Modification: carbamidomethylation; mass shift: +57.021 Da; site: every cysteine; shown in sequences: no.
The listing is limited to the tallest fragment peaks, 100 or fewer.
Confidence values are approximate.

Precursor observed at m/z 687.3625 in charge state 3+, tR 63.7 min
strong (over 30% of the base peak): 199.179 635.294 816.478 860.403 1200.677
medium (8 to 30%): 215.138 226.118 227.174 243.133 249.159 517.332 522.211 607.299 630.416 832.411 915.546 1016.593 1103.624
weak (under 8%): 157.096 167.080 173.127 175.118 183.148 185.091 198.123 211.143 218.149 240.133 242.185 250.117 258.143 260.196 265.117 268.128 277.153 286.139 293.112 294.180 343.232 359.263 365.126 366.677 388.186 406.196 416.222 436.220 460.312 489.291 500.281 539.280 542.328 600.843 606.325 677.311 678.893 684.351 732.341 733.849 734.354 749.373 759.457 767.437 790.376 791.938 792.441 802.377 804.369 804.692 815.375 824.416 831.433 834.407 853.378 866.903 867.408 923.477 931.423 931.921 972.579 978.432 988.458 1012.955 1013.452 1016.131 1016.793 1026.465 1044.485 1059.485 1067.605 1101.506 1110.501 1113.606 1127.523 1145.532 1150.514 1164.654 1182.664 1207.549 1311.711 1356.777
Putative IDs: not identified
Measured neutral mass: 2059.066 Da

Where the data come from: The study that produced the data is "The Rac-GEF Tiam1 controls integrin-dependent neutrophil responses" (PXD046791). The origin of the sample is Mus musculus. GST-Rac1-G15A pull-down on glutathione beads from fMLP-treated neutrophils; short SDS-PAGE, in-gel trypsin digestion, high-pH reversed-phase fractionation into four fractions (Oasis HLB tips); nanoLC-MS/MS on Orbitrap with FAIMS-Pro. Protease: trypsin. The measurements used Orbitrap Fusion Lumos as the mass spectrometer and HCD for fragmentation.